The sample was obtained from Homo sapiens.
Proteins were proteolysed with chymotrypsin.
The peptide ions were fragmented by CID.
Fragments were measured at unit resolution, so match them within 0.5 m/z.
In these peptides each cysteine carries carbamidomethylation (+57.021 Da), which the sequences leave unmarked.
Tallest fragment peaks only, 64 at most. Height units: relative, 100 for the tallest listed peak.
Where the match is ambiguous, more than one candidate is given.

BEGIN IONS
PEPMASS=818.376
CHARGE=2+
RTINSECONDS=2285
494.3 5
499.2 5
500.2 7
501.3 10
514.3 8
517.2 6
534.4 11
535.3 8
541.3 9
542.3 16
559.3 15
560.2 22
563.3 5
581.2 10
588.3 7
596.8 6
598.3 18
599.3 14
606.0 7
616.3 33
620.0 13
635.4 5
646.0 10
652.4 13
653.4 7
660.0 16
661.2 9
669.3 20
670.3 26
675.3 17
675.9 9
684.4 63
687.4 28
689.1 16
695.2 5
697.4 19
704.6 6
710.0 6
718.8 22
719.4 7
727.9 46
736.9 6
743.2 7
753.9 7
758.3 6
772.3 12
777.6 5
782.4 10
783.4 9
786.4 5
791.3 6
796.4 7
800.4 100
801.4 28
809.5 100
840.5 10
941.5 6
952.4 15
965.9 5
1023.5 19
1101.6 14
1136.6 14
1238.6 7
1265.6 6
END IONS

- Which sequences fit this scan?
  1. ELGAEIARTCHESY - 0.99

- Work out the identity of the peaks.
  500.2 b5, 517.2 y4-H2O, 535.3 y4, 620.0 b11(2+), 684.4 b7, 695.2 y5, 697.4 y12(2+), 727.9 b13(2+), 753.9 y13(2+), 796.4 y6, 809.5 p-H2O(2+), 840.5 b8, 941.5 b9, 952.4 y7, 1023.5 y8, 1101.6 b10, 1136.6 y9, 1238.6 b11, 1265.6 y10